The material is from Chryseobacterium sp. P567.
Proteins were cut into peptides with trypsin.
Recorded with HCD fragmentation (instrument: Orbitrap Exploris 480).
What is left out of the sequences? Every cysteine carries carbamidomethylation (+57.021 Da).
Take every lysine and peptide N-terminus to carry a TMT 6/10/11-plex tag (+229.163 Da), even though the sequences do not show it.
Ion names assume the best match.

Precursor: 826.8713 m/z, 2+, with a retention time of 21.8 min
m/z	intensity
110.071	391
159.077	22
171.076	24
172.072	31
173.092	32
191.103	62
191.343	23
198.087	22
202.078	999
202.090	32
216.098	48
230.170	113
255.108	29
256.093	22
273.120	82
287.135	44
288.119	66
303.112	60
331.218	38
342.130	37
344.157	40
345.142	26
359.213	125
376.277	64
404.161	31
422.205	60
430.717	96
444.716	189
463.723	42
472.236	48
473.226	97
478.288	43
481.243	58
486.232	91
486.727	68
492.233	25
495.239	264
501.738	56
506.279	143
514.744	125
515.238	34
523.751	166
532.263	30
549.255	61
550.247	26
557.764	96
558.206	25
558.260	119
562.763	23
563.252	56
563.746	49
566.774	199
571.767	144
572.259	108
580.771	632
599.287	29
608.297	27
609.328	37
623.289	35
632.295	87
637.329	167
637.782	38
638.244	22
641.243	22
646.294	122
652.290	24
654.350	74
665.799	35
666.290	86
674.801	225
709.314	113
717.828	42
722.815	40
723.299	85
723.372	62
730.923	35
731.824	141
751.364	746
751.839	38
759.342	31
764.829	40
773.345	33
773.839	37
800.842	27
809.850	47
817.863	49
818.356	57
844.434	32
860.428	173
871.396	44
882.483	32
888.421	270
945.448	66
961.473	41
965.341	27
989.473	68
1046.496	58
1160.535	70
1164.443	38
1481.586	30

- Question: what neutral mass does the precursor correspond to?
  By the relation M = (m/z − 1.00728) × 2, M is 1651.728 Da.

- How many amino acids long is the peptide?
  13 residues in total.

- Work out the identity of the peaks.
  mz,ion
191.103,y2 +TA
359.213,b1 +E
506.279,b2 +F
751.364,b4 +MN
888.421,b5 +H
989.473,b6 +T
495.239,b6(2+)
1046.496,b7 +G
523.751,b7(2+)
1160.535,b8 +N
580.771,b8(2+)
646.294,b9(2+) +M
674.801,b10(2+) +G
731.824,b11(2+) +N
173.092,y2-H2O
287.135,y3-H2O
288.119,y3-NH3
344.157,y4-H2O
345.142,y4-NH3
871.396,b5-NH3
486.232,b6-H2O(2+)
486.727,b6-NH3(2+)
514.744,b7-H2O(2+)
515.238,b7-NH3(2+)
571.767,b8-H2O(2+)
572.259,b8-NH3(2+)
637.782,b9-NH3(2+)
665.799,b10-H2O(2+)
666.290,b10-NH3(2+)
722.815,b11-H2O(2+)
773.345,b12-H2O(2+)
773.839,b12-NH3(2+)
331.218,a1
478.288,a2
609.328,a3
723.372,a4
860.428,a5
961.473,a6
817.863,precursor-H2O(2+)
818.356,precursor-NH3(2+)
159.077,internal-TG
172.072,internal-GN
198.087,internal-NT-H2O
216.098,internal-NT
255.108,internal-TGN-H2O
273.120,internal-TGN
303.112,internal-GNM
404.161,internal-TGNM
110.071,immonium H
230.170,intact tag

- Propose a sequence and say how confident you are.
  EFMNHTGNMGNTA
Reliability: confident, 99%

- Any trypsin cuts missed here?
  None.

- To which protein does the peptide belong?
  Copper-binding protein MbnP-like domain-containing protein (EU348_12590, A0A411DNM6, Chryseobacterium indologenes), residues 184 to 196.

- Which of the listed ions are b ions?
  b1, b2, b4, b5, b6, b7, b8, b9, b10 and b11.

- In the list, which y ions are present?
  y2.